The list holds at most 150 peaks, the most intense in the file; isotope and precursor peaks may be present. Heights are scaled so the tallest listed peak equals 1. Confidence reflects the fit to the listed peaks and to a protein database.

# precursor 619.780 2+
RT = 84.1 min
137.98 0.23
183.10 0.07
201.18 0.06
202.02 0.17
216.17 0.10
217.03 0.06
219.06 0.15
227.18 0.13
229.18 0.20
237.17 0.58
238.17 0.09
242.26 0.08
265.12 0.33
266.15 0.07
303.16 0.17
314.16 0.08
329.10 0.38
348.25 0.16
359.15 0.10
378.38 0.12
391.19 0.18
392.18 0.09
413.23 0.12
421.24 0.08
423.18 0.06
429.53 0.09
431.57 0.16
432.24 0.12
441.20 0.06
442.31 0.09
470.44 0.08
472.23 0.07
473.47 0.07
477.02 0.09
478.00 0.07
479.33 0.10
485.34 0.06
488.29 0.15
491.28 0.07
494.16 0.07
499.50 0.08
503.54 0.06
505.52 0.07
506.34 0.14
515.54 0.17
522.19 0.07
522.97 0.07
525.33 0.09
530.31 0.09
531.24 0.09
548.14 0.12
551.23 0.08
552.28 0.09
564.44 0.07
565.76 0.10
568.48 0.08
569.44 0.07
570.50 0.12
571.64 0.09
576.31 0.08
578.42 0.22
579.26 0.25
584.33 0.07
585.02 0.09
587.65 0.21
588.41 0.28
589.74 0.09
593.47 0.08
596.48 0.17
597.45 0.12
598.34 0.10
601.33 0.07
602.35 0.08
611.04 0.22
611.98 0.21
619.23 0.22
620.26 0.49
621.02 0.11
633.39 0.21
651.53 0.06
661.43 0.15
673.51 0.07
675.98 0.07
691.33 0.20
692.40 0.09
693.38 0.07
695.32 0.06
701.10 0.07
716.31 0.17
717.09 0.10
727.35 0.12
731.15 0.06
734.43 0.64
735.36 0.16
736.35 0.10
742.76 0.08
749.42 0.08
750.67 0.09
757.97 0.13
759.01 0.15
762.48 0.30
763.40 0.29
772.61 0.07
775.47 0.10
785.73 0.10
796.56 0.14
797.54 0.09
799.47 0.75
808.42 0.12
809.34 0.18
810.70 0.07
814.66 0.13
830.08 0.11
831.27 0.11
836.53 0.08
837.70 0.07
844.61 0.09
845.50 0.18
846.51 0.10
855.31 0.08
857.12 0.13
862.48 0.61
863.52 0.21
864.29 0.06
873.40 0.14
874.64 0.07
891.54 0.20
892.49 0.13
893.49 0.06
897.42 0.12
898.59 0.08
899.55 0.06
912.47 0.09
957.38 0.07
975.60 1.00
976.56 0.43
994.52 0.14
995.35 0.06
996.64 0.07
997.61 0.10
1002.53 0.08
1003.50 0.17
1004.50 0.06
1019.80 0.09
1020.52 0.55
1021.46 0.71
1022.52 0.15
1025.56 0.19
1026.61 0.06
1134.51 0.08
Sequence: AM[Oxidation]EEALFQHF, very likely
Elemental formula: C56H79N13O17S | Monoisotopic mass: 1237.5438 Da | Bonds covered: 8 of 9 | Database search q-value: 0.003 | Organism: Homo sapiens | Precursor neutral mass: 1237.545 Da | Termini: one end was not made by the enzyme | Order not fixed by the main ion series: H9-F10
Assignments:
- y2, 303.16
- y4, 578.42
- y5, 691.33
- y6, 762.48
- y7, 891.54
- y8, 1020.52
- y9^2, 584.33
- b2, 219.06
- b3, 348.25
- b6, 661.43
- b7, 808.42
- y3-H2O, 413.23
- y8-H2O, 1002.53
- y8-NH3, 1003.50
- b2-H2O, 201.18
- b5-H2O, 530.31
- precursor-H2O^2, 611.04
- y5 M+1, 692.40
- y7 M+1, 892.49
- y8-NH3 M+1, 1004.50

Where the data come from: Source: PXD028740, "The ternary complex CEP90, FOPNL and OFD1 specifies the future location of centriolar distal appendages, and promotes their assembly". Source organism: Homo sapiens. Sample details: strain: HEK293 Flp-In T-REx; material: centrosome-nucleus complexes; extract: streptavidin pull-down (BioID). Protease for the digest: trypsin. The mass spectrometer used was Orbitrap Fusion, with CID as the fragmentation method. The fragment scans are low resolution (about ±0.5 m/z).